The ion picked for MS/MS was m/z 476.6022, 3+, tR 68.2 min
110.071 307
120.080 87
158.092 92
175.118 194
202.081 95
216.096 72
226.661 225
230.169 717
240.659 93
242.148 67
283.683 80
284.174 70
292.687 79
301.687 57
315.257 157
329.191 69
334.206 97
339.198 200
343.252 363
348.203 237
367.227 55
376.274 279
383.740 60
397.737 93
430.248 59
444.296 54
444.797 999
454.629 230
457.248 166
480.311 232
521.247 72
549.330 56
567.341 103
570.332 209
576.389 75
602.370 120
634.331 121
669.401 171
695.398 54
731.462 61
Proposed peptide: [TMT6plex]-LHSQVLQAM[Oxidation]R
Probability correct: 0.99
PTMs: a TMT 6/10/11-plex tag on the N-terminus and oxidation on M9
Chemical formula: C58[13C]4H107N18[15N]O17S
Bond coverage: 7 of 9
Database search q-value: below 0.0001
Measured neutral mass: 1426.785 Da
Ions assigned:
110.071 307 immonium H
120.080 87 ?
158.092 92 y1-NH3
175.118 194 y1
202.081 95 ?
216.096 72 ?
226.661 225 ?
230.169 717 intact tag
240.659 93 b2^2
242.148 67 ?
283.683 80 ?
284.174 70 b3^2
292.687 79 ?
301.687 57 ?
315.257 157 a1
329.191 69 y3-CH4SO
334.206 97 ?
339.198 200 b4-H2O^2
343.252 363 b1
348.203 237 b4^2
367.227 55 ?
376.274 279 ?
383.740 60 ?
397.737 93 b5^2
430.248 59 ?
444.296 54 ?
444.797 999 ?
454.629 230 ?
457.248 166 y4-CH4SO
480.311 232 b2
521.247 72 y4
549.330 56 b3-H2O
567.341 103 b3
570.332 209 y5-CH4SO
576.389 75 ?
602.370 120 ?
634.331 121 y5
669.401 171 y6-CH4SO
695.398 54 b4
731.462 61 ?

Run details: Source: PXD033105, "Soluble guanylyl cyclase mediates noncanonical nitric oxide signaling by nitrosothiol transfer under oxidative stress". Organisms in this study: Mus musculus and Rattus norvegicus. Digestion enzyme: trypsin. The mass spectrometer was Q Exactive HF.